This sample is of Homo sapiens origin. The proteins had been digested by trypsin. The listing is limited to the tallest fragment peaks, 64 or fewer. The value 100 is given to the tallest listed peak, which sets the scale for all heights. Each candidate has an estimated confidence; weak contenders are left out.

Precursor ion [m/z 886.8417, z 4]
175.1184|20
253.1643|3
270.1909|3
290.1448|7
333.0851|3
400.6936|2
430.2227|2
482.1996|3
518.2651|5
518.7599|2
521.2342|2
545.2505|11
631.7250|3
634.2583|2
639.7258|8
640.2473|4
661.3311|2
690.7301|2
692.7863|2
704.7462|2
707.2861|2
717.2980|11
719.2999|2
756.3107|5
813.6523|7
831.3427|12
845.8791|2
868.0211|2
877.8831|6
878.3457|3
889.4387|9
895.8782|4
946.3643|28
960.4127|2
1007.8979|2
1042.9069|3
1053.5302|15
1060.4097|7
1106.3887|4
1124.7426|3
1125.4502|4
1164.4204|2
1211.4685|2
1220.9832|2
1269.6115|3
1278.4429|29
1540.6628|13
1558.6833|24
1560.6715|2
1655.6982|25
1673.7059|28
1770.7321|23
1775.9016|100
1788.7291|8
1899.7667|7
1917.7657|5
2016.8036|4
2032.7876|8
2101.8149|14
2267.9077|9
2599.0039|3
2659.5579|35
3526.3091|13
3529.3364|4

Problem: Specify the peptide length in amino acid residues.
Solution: 29 residues in total.

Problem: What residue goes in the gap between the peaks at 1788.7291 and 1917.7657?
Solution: Measured gap 129.0366 versus residue mass 129.0426: a match to glutamate (E).

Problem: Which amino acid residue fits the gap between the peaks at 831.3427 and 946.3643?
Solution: The gap amounts to 115.0216; the matching residue is aspartate (D) at residue mass 115.0269.

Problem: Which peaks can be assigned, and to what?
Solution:
- y1, 175.1184
- y2, 290.1448
- y6^2, 400.6936
- y8, 1053.5302
- y10, 1269.6115
- y12, 1558.6833
- y13, 1673.7059
- y14, 1788.7291
- y15, 1917.7657
- y16, 2032.7876
- y17^2, 1060.4097
- y17^3, 707.2861
- y18^3, 756.3107
- y20^3, 813.6523
- y21, 2599.0039
- b2, 270.1909
- b3, 430.2227
- b4, 545.2505
- b6, 717.2980
- b7, 831.3427
- b8, 946.3643
- b9, 1106.3887
- b11, 1278.4429
- b11^2, 639.7258
- y8-H2O^2, 518.2651
- y8-NH3^2, 518.7599
- y12-H2O, 1540.6628
- y13-H2O, 1655.6982
- y14-H2O, 1770.7321
- y15-H2O, 1899.7667
- y16-H2O^2, 1007.8979
- y17-H2O, 2101.8149
- y18-NH3^2, 1125.4502
- y20-NH3^2, 1211.4685
- b2-NH3, 253.1643
- b12-NH3^2, 704.7462
- internal C[Carbamidomethyl]N[Deamidated]G, 333.0851

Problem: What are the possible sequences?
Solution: LRC[Carbamidomethyl]N[Deamidated]GDNDC[Carbamidomethyl]GDFSDEDDC[Carbamidomethyl]ESEPRPPC[Carbamidomethyl]RDR, firm

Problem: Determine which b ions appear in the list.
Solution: b2, b3, b4, b6, b7, b8, b9 and b11.

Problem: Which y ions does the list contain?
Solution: y1, y2, y6, y8, y10, y12, y13, y14, y15, y16, y17, y18, y20 and y21.

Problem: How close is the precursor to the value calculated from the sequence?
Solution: -1.1 ppm, based on a calculated m/z of 886.8427.

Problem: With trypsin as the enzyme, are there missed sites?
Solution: Missed after R2 and R27; count 2.